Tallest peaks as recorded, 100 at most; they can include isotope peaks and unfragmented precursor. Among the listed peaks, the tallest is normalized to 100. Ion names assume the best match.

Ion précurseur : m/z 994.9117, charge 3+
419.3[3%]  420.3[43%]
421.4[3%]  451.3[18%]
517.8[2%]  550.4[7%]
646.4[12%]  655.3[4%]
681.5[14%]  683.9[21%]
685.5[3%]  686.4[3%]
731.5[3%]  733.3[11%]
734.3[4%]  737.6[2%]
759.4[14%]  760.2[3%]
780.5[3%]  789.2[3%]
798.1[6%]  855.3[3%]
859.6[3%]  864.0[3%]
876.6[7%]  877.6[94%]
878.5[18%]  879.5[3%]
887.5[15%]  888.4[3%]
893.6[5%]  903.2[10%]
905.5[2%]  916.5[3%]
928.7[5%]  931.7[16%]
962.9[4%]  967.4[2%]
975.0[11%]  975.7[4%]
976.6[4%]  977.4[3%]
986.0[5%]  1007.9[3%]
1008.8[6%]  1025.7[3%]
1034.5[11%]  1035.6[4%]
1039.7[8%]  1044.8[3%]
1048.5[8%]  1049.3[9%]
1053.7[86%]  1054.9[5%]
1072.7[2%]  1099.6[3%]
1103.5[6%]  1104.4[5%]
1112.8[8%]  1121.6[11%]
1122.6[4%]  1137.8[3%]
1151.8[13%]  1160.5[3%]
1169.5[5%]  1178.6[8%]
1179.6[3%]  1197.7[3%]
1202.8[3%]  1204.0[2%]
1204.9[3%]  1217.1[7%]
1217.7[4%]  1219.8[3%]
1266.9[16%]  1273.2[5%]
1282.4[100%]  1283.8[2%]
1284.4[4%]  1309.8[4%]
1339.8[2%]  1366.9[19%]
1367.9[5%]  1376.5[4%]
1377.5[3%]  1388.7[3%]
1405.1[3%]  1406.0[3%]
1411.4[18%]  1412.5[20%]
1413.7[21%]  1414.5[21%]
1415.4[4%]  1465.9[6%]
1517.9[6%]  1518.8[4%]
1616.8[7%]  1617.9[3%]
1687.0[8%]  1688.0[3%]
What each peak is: y1 +K[+304.2071] 451.3, y2 +V 550.4, y3 +M 681.5, y4 +V 780.5, y5 +P 877.6, y6 +K[+304.2071] 1309.8, y7 +G 1366.9, y7(2+) 683.9, y8 +V 1465.9, y9(2+) +E 798.1, y11(2+) +PL 903.2, y12(2+) +G 931.7, y13(2+) +S 975.0, y14(2+) +F 1048.5, y15(2+) +Q 1112.8, y18(2+) +PEI 1282.4, b1 +[+304.2071]-D 420.3, b3 +PE 646.4, b5 +IQ 887.5, b6 +F 1034.5, b7 +S 1121.6, b8 +G 1178.6, b10 +PL 1388.7, b11 +E 1517.9, b12 +V 1616.8, b14(2+) +GK[+304.2071] 1053.7, b16(2+) +PV 1151.8, b18(2+) +MV 1266.9, y14-18(2+) 1039.7, b4 or b11(2+) 759.4, b1 M+1 421.4, y5 M+1 878.5, b5 M+1 888.4, b6 M+1 1035.6, b7 M+1 1122.6, b8 M+1 1179.6, y7 M+1 1367.9, b11 M+1 1518.8, b12 M+1 1617.9
Candidate: [+304.2071]-DPEIQFSGPLEVGK[+304.2071]PVMVK[+304.2071]
Estimated confidence: almost certain
Could also be: none in contention
Elemental formula: C118[13C]21H227N25[15N]6O37S
Monoisotopic mass: 2981.7082 Da
Precursor error: +1.7 ppm
Explained intensity: 68%
Cleavages seen: 16 of 18
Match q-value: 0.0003
Source protein: Vascular cell adhesion protein 1 (Vcam1, P29534)
Species: Rattus norvegicus
Neutral mass: 2981.713 Da

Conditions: Sample organism: Rattus norvegicus. Conditions of this sample: strain: Sprague Dawley; material: supraoptic nucleus (neuronal cell bodies); group: treatments mixed within TMT plex: control and 48 h water deprivation; fraction: 13. Digested with trypsin. Fragmentation: CID; instrument: Orbitrap Fusion Lumos. Fragments were measured at unit resolution, so match them within 0.5 m/z.